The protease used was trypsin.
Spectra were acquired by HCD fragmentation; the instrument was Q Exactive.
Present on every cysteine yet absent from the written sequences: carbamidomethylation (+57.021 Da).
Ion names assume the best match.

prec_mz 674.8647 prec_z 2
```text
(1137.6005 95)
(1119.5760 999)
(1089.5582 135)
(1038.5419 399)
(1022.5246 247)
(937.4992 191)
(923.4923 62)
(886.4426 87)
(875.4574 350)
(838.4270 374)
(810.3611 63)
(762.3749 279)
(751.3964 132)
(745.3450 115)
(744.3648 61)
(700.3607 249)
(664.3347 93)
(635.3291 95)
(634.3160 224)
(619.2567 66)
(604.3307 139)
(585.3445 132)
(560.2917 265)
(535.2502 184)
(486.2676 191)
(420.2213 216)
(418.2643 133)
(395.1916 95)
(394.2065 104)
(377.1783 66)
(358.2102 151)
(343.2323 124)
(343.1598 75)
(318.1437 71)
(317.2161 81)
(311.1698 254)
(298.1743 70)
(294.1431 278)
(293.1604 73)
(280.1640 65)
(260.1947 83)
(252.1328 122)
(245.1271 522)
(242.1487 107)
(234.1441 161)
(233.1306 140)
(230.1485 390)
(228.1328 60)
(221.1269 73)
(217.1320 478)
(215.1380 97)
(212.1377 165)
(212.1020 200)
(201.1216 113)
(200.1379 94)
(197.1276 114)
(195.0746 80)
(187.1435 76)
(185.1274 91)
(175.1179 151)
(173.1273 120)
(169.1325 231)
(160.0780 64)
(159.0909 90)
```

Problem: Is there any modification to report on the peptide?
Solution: Nope.

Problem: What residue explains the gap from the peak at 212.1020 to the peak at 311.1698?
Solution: The interval measures 99.0678 and matches valine (V), residue mass 99.0684.

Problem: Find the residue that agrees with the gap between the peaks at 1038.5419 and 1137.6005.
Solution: Difference 99.0586, in line with valine (V) (residue mass 99.0684).

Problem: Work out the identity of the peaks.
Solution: 1038.5419 = y10 | 838.4270 = y8 | 294.1431 = b3-NH3 | 311.1698 = b3 | 212.1020 = b2 | 937.4992 = y9 | 604.3307 = y6 | 418.2643 = y4 | 751.3964 = y7 | 394.2065 = b4-H2O | 1137.6005 = y11 | 395.1916 = b4-NH3 | 260.1947 = y2 | 317.2161 = y3 | 195.0746 = b2-NH3 | 293.1604 = b3-H2O | 298.1743 = int PVT | 280.1640 = int PVT-H2O

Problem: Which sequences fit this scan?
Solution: NPVTVSFGETGLK (90%)